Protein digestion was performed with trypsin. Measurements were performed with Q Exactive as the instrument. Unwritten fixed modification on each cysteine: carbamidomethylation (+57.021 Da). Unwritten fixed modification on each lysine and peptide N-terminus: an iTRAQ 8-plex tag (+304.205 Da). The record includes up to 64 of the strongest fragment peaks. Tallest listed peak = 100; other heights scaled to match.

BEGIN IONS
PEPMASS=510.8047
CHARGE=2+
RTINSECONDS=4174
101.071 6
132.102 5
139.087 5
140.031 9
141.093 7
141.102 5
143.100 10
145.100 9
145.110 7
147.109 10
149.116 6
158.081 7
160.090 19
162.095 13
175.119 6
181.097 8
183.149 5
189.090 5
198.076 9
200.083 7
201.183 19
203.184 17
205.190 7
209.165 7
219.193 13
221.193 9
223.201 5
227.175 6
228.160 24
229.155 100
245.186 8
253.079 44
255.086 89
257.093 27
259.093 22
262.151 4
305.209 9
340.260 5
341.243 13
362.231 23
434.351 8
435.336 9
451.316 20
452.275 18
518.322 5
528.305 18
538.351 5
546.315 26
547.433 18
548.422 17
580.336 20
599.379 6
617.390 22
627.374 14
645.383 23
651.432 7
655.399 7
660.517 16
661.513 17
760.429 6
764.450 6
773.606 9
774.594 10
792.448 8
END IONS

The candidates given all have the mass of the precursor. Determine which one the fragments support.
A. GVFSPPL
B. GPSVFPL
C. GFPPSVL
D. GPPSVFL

GPSVFPL, listed as B.

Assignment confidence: fairly high, 95%
Peak identities: 229.155 (y2); 546.315 (b3); 645.383 (b4); 362.231 (b1); 617.390 (a4); 528.305 (b3-H2O); 627.374 (b4-H2O); 305.209 (whole tag); 792.448 (b5); 518.322 (a3); 132.102 (y1)